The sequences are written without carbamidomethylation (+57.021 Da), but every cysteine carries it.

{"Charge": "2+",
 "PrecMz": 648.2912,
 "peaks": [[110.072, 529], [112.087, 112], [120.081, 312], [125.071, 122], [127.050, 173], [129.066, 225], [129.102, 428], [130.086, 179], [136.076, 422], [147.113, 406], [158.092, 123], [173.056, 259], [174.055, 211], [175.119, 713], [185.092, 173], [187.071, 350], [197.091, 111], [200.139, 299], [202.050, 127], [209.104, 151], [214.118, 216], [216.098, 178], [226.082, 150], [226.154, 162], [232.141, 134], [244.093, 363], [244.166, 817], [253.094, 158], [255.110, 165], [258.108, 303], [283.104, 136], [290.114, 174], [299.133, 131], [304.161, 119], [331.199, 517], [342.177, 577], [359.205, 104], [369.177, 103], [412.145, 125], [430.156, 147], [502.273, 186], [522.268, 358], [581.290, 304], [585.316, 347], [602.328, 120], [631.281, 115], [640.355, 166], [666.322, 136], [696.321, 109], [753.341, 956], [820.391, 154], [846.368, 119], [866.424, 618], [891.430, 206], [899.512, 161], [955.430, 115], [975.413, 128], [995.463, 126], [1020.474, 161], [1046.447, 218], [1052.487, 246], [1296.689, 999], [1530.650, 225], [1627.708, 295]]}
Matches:
1. GDAGEIGDSYSPK (confidence 99%)
Formula: C54H82N14O23
Explained intensity: 41%
Bonds covered: 10 of 12
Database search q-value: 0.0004
Peak annotations:
129.102  y1-H2O
130.086  y1-NH3
136.076  imm(Y)
147.113  y1
173.056  b2
216.098  a3
226.082  b3-H2O
226.154  y2-H2O
244.093  b3
244.166  y2
258.108  AGE internal
283.104  b4-H2O
331.199  y3
412.145  b5-H2O
430.156  b5
581.290  y5
696.321  y6
753.341  y7
866.424  y8
995.463  y9
1052.487  y10

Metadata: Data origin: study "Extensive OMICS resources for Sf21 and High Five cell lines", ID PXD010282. The study covers Spodoptera frugiperda and Trichoplusia ni. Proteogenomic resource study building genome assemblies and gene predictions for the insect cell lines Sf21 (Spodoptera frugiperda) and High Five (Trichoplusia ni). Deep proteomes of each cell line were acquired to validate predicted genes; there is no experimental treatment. Cell pellets lysed by sonication in RapiGest, reduced/alkylated, TCA precipitated, LysC/trypsin digested, HLB desalted, offline high-pH RP fractionation into 10 pooled fractions; nanoLC-MS/MS DDA HCD on Orbitrap Fusion Lumos. Sample conditions: strain: Sf21; material: cells; extract: tryptic peptides, high pH reversed-phase prefractionated; method: MaxQuant Andromeda peak list, HCD FTMS. Digest: trypsin. Where isotope peaks gave a fragment's charge, it was converted to its singly charged m/z.